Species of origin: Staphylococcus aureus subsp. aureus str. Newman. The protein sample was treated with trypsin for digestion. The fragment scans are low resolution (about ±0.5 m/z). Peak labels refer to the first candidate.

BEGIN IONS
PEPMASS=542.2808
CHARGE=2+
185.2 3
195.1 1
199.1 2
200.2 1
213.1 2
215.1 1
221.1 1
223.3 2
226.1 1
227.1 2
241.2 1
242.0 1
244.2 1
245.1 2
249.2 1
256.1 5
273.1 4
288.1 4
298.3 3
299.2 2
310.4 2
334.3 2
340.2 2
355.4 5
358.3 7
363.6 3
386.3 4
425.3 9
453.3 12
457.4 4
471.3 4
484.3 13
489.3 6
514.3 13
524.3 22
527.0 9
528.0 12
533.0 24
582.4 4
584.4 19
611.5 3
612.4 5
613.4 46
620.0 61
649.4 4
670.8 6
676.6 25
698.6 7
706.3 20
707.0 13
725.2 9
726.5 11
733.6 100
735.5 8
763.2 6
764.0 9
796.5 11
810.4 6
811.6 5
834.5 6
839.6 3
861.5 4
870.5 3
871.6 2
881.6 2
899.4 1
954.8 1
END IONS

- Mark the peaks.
  y1 +R[+10.0083] 185.2 | y2 +A 256.1 | y3 +V 355.4 | y4 +E 484.3 | y5 +E 613.4 | y6 +I 726.5 | y7 +L 839.6 | b3 +EDL 358.3 | b4 +I 471.3 | b3-H2O 340.2 | b4-H2O 453.3 | b5-H2O 582.4 | b7-H2O 810.4

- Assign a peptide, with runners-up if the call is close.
  EDLIEEVAR[+10.0083] - high, 99%

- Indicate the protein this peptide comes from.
  Phenylalanine--tRNA ligase beta subunit (pheT, Q9AGR3), residues 466 to 474; it is shared, with other genes numbering 3.

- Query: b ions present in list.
  b3 and b4.

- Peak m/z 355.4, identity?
  Ion y3 is the peak at m/z 355.4: the last 3 residues (VAR), charge 1+.